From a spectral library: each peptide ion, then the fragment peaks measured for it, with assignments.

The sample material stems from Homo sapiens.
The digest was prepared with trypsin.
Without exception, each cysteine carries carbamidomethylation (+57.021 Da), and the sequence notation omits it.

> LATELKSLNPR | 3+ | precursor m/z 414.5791
110.0709 33; 114.1986 10; 120.0801 49; 129.1016 79;
130.0855 11; 133.0422 25; 136.0748 31; 143.1168 34;
147.1116 16; 157.1326 73 "a2"; 158.0907 11 "y1-NH3"; 171.1116 12;
171.1479 10; 173.0913 12; 175.1179 60 "y1"; 183.1483 13;
185.1272 36 "b2"; 185.1636 30; 187.1430 15; 199.1793 25;
201.1220 17; 203.1013 17; 213.1585 22; 217.6279 19;
220.8423 22; 220.8556 41; 228.1336 10; 231.0960 27;
235.1173 37; 242.1852 10; 248.0177 11; 249.1580 11;
255.1429 28 "y2-NH3"; 272.1703 71 "y2"; 284.1215 15; 284.1946 18;
331.3082 10; 344.9739 47; 347.2339 19; 349.1596 37;
357.7118 10 "y6++"; 371.2365 43; 376.5082 10; 440.2465 11;
462.2427 24; 516.2943 10; 518.3054 45; 529.3007 12 "y9++";
555.8142 17 "y10-H2O++"; 565.3176 12; 584.3408 10; 586.3256 100 "y5";
601.3596 14; 603.3406 20; 619.3511 30; 644.3665 22;
657.2487 21; 670.3713 9; 714.4217 36 "y6"; 716.4261 12;
788.3346 12; 827.5046 30 "y7"; 892.7131 9; 1081.5841 10
Assignment confidence: 99%